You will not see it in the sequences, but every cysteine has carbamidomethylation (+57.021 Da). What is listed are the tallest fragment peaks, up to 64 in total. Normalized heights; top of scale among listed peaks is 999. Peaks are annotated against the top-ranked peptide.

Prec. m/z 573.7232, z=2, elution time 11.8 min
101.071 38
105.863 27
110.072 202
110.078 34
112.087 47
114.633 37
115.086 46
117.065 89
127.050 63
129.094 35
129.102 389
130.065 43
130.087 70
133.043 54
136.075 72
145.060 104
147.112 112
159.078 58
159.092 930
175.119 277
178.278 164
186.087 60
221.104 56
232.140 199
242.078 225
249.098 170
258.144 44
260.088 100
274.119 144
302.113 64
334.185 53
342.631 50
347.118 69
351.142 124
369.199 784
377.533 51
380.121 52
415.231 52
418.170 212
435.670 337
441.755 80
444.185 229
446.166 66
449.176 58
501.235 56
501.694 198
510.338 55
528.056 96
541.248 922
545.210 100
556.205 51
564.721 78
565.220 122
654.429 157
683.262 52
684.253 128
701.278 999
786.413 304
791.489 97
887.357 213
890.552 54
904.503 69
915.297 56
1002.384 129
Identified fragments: 110.072: Imm-H; 112.087: Imm-R-NH3; 117.065: a2+; 127.050: b2-H2O+; 133.043: Imm-C(cam); 145.060: b2+; 159.092: Imm-W; 175.119: y1+; 232.140: y2+; 242.078: b3-H2O+; 260.088: b3+; 274.119: DW-CO internal; 302.113: DW internal; 342.631: y6-NH3++; 347.118: WC internal; 351.142: y6++; 369.199: y3+; 418.170: a4+; 435.670: y7-NH3++; 444.185: y7++; 446.166: b4+; 501.694: y8++; 541.248: y5+; 545.210: y9++; 564.721: p-H2O++; 683.262: y6-H2O+; 684.253: y6-NH3+; 701.278: y6+; 887.357: y7+; 915.297: b8+; 1002.384: y8+
Likeliest peptide: GSDWCGDHGR
Conf.: 99%
Formula: C45H63N17O17S; Monoisotopic mass: 1145.4309 Da; Precursor error: +0.9 ppm; Matched intensity: 72%; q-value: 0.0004; Species: Homo sapiens; Order not fixed by the main ion series: G6-D7

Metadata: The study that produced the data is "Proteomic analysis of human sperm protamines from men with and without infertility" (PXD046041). The specimen is from Homo sapiens. Sample conditions: material: sperm; extract: acid-extracted protamines, gel bands of protamine 1 and 2. Proteins were subjected to digestion with trypsin. Run on Orbitrap Fusion Lumos.